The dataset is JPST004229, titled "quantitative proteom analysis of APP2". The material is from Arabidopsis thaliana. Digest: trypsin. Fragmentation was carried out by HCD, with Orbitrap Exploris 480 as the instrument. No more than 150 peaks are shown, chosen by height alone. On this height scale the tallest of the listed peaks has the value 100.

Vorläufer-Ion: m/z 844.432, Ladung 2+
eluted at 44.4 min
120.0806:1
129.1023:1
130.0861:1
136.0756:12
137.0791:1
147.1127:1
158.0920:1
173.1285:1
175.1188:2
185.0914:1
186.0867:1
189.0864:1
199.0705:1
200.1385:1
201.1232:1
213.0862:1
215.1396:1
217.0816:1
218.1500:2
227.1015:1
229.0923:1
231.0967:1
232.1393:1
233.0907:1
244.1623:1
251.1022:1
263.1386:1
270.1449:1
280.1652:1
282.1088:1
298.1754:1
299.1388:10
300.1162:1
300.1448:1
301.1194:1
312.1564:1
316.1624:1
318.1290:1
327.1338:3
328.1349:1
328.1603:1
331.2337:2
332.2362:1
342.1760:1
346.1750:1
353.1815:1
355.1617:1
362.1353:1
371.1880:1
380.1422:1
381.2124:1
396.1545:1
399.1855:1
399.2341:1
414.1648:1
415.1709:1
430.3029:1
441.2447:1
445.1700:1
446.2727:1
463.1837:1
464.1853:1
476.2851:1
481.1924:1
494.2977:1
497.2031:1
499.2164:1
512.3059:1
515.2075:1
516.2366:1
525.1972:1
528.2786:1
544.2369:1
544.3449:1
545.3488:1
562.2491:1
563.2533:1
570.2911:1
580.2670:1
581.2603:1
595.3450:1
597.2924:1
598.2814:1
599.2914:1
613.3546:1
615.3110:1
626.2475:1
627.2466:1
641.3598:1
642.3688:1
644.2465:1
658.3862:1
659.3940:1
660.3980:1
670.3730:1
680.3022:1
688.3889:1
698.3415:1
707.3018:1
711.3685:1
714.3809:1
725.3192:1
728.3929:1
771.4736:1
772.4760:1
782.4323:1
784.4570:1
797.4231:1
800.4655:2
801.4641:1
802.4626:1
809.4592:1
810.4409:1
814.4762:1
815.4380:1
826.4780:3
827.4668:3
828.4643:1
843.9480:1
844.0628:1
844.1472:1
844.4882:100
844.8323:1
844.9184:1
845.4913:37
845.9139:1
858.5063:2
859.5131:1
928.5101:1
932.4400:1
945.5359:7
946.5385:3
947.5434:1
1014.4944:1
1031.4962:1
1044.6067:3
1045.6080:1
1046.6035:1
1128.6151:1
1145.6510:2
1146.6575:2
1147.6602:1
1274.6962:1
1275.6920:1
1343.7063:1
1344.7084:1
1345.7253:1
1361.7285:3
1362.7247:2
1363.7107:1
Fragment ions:
- 147.1127: y1
- 218.1500: y2
- 331.2337: y3
- 430.3029: y4
- 544.3449: y5
- 658.3862: y6
- 771.4736: y7
- 858.5063: y8
- 945.5359: y9
- 1044.6067: y10
- 1145.6510: y11
- 1274.6962: y12
- 1361.7285: y13
- 327.1338: b2
- 414.1648: b3
- 129.1023: y1-H2O
- 130.0861: y1-NH3
- 200.1385: y2-H2O
- 201.1232: y2-NH3
- 641.3598: y6-NH3
- 928.5101: y9-NH3
- 1128.6151: y11-NH3
- 1343.7063: y13-H2O
- 1344.7084: y13-NH3
- 396.1545: b3-H2O
- 525.1972: b4-H2O
- 626.2475: b5-H2O
- 725.3192: b6-H2O
- 299.1388: a2
- 189.0864: internal SE-CO
- 199.0705: internal SE-H2O
- 213.0862: internal ET-H2O
- 217.0816: internal SE
- 229.0923: internal NN
- 231.0967: internal ET
- 233.0907: internal YS-H2O
- 251.1022: internal YS
- 300.1162: internal SET-H2O
- 318.1290: internal SET
- 328.1603: internal NNV
- 342.1760: internal LNN
- 362.1353: internal YSE-H2O
- 380.1422: internal YSE
- 441.2447: internal LNNV
- 481.1924: internal YSET
- 136.0756: Imm-Y
- 137.0791: Imm-Y isotope
- 300.1448: a2 isotope
- 301.1194: internal SET-H2O isotope
- 328.1349: b2 isotope
- 332.2362: y3 isotope
- 415.1709: b3 isotope
- 545.3488: y5 isotope
- 627.2466: b5-H2O isotope
- 642.3688: y6-NH3 isotope
- 659.3940: y6 isotope
- 660.3980: y6 2nd isotope
- 772.4760: y7 isotope
- 859.5131: y8 isotope
- 946.5385: y9 isotope
- 947.5434: y9 2nd isotope
- 1045.6080: y10 isotope
- 1046.6035: y10 2nd isotope
- 1146.6575: y11 isotope
- 1147.6602: y11 2nd isotope
- 1275.6920: y12 isotope
- 1362.7247: y13 isotope
Top hit: YYSETVSSLNNVLAK (0.99)
Modified residues: none | Chemical formula: C75H118N18O26 | Matched intensity: 32% | Bonds covered: 13 of 14 | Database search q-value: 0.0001 | Precursor neutral mass: 1686.849 Da | Residues whose order the peaks leave open: none